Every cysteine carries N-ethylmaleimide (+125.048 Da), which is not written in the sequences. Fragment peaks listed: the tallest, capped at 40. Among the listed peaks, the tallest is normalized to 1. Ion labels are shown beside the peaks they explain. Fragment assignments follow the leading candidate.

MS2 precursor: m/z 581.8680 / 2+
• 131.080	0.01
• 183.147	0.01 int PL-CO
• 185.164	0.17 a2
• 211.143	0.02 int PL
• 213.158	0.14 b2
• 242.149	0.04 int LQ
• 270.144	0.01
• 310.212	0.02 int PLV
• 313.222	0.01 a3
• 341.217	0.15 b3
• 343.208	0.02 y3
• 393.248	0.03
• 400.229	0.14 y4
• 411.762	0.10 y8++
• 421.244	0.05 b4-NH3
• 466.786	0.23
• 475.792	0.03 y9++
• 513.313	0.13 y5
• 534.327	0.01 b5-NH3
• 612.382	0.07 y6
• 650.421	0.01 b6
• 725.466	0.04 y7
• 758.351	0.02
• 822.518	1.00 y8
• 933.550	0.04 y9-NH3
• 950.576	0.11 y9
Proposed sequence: VLQPLVLGPAR
Probability: 99%
Error: -1.7 ppm; Share of listed intensity explained: 88%; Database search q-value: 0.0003; Residues whose order the peaks leave open: V1-L2, P9-R11

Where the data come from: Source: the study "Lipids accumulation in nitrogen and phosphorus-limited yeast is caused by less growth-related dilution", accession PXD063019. Organisms in this study: Yarrowia lipolytica and Rhodotorula toruloides. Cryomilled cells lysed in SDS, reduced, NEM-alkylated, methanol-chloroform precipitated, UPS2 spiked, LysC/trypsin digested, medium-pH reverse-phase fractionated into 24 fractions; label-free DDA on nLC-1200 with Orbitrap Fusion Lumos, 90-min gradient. Sample conditions: strain: IFO0880; material: cells; method: label-free data-dependent acquisition, Orbitrap Fusion Lumos. Digestion was done with trypsin. Fragmentation method: HCD.